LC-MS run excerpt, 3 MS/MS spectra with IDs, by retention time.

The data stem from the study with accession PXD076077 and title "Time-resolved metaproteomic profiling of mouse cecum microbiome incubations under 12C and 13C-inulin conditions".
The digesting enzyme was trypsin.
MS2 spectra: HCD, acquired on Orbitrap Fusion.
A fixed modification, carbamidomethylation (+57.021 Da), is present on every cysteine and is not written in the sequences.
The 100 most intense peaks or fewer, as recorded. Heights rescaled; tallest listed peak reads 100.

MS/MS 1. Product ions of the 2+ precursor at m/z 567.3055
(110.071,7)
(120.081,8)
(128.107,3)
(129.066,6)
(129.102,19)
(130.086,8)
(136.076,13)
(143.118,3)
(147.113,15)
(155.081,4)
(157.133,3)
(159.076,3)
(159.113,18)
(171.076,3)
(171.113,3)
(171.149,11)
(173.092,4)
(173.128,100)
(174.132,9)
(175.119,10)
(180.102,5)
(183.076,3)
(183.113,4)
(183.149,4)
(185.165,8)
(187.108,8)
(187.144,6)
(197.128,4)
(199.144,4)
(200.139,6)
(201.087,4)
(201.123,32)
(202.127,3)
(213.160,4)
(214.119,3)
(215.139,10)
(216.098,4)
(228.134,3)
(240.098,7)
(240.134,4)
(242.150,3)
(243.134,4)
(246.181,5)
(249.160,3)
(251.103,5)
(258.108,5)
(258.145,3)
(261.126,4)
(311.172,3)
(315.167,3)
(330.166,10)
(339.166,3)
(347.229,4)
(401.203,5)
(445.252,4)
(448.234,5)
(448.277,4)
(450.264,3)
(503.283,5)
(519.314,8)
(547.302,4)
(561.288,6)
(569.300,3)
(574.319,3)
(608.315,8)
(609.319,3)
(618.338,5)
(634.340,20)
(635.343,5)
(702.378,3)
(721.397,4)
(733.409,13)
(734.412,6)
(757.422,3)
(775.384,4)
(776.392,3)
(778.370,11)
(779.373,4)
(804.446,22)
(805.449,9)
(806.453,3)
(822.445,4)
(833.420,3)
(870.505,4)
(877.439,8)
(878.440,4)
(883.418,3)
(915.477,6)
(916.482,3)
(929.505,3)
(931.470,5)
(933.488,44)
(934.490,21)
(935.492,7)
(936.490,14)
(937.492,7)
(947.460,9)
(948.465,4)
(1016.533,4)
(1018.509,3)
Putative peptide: SIEAVDATTVK (prob. 99%)
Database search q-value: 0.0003
Measured neutral mass: 1132.596 Da
Stretches of unproven order: S1-I2
Annotation: 147.11 [y1], 246.18 [y2], 347.23 [y3], 448.28 [y4], 519.31 [y5], 634.34 [y6], 733.41 [y7], 804.45 [y8], 933.49 [y9], 201.12 [b2], 330.17 [b3], 401.20 [b4], 129.10 [y1-H2O], 130.09 [y1-NH3], 915.48 [y9-H2O], 183.11 [b2-H2O], 173.13 [a2], 143.12 [internal AV-CO], 155.08 [internal AT-H2O], 171.11 [internal AV], 173.09 [internal AT], 183.08 [internal EA-H2O], 201.09 [internal EA], 215.14 [internal IE-CO], 243.13 [internal IE], 174.13 [a2+i], 202.13 [b2+i], 635.34 [y6+i], 734.41 [y7+i], 805.45 [y8+i], 806.45 [y8+2i], 916.48 [y9-H2O+i], 934.49 [y9+i], 935.49 [y9+2i]

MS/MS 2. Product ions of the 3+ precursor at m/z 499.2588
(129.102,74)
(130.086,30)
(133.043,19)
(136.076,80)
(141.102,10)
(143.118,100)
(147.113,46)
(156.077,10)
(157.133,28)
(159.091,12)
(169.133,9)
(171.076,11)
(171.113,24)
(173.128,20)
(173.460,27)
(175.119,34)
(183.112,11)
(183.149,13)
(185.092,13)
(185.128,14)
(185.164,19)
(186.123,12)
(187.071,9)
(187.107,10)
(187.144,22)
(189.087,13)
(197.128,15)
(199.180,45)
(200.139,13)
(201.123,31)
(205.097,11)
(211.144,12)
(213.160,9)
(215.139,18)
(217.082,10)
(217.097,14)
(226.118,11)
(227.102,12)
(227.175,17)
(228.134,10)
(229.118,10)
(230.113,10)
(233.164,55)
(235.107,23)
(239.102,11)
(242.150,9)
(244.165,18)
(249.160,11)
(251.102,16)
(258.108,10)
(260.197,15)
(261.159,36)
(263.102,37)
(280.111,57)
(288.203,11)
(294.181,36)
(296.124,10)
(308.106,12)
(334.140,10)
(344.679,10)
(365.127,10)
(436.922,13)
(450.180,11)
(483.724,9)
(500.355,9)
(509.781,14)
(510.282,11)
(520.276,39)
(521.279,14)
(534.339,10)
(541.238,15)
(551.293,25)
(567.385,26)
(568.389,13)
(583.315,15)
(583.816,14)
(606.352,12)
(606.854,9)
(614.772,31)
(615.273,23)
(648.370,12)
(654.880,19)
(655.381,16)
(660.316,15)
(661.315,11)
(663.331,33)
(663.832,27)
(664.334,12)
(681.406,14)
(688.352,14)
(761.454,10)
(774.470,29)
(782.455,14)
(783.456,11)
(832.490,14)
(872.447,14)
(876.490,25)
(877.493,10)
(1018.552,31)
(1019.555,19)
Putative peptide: AVCFGEALKPEFK (prob. 99%)
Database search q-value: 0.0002
Measured neutral mass: 1494.755 Da
Stretches of unproven order: A1-V2, G5-E6, P10-E11
Annotation: 147.11 [y1], 294.18 [y2], 520.28 [y4], 648.37 [y5], 761.45 [y6], 832.49 [y7], 1018.55 [y9], 509.78 [y9^2], 583.32 [y10^2], 663.33 [y11^2], 171.11 [b2], 129.10 [y1-H2O], 130.09 [y1-NH3], 143.12 [a2], 258.11 [internal GEA], 334.14 [internal FGE], 365.13 [internal CFG], 133.04 [Imm-C(cam)], 510.28 [y9^2+i], 521.28 [y4+i], 583.82 [y10^2+i], 663.83 [y11^2+i], 664.33 [y11^2+2i], 1019.56 [y9+i]

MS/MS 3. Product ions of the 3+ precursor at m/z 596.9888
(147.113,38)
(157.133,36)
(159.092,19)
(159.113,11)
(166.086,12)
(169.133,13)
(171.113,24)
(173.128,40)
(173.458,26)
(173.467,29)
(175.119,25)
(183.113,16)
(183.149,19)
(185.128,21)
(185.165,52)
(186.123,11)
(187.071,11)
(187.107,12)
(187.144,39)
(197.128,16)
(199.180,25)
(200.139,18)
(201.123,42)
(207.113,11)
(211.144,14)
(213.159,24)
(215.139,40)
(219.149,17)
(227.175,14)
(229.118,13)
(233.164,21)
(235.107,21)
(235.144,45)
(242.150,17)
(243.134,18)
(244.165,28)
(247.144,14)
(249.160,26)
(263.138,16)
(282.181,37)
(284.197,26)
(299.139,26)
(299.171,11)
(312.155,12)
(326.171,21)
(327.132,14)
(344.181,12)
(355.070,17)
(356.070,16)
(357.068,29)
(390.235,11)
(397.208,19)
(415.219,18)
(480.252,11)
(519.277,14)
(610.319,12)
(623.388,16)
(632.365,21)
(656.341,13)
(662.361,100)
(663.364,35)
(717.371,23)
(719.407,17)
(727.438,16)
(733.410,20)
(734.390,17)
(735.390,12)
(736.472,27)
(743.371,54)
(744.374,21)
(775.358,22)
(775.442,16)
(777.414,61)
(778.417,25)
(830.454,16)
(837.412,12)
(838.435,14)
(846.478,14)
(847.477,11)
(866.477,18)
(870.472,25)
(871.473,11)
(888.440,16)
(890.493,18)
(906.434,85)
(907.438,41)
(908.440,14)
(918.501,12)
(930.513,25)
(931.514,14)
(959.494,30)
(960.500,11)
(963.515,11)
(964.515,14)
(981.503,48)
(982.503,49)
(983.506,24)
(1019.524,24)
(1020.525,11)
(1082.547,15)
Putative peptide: IGYVHFLPETLEGSVK (prob. 90%)
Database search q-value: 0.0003
Measured neutral mass: 1787.945 Da
Stretches of unproven order: Y3-F6, P8-E9, G13-V15
Annotation: 147.11 [y1], 390.24 [y4], 519.28 [y5], 632.37 [y6], 733.41 [y7], 959.49 [y9], 480.25 [y9^2], 838.44 [y15^2], 171.11 [b2], 717.37 [b6], 830.45 [b7], 187.11 [y4-NH3^2], 960.50 [y9+i]